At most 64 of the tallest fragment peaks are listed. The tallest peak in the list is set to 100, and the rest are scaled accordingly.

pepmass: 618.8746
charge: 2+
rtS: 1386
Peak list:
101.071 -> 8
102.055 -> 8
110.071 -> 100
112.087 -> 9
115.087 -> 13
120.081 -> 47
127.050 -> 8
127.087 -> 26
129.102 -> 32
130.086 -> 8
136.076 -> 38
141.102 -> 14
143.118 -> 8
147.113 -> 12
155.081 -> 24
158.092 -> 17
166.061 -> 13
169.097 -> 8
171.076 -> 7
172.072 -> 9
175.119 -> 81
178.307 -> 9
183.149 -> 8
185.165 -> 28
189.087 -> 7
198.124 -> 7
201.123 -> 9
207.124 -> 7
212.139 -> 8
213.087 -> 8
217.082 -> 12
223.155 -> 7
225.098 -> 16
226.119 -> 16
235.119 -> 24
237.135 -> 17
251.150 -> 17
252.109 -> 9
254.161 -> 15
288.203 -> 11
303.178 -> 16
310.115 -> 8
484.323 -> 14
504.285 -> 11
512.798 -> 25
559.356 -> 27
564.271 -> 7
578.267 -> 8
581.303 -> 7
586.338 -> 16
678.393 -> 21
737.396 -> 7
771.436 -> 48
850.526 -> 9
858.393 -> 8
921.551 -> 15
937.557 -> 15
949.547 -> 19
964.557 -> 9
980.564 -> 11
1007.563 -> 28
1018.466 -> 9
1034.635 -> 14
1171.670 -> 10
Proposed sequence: LVPRPDVTAIR
Est. probability: 0.99
Modified residues: none
Chemical formula: C55H97N17O15
Calculated mass: 1235.7350 Da
Explained intensity: 31%
Cleavages seen: 5 of 10
Precursor neutral mass: 1235.735 Da
Peptide ends: one end was not made by the enzyme
Fragment annotation: 175.12 [y1 +R], 288.20 [y2 +I], 559.36 [y5 +VTA], 771.44 [y7 +PD], 512.80 [y9^2 +PR], 678.39 [b6], 949.55 [b9 +VTA], 158.09 [y1-17], 1007.56 [y9-17], 504.29 [y9-17^2], 185.17 [a2], 921.55 [a9], 112.09 [imm. R-17]

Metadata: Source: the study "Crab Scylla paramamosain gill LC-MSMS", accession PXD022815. The analysed material came from Scylla paramamosain. The sample was digested using trypsin. How were the spectra acquired? On Orbitrap Fusion Lumos, using HCD.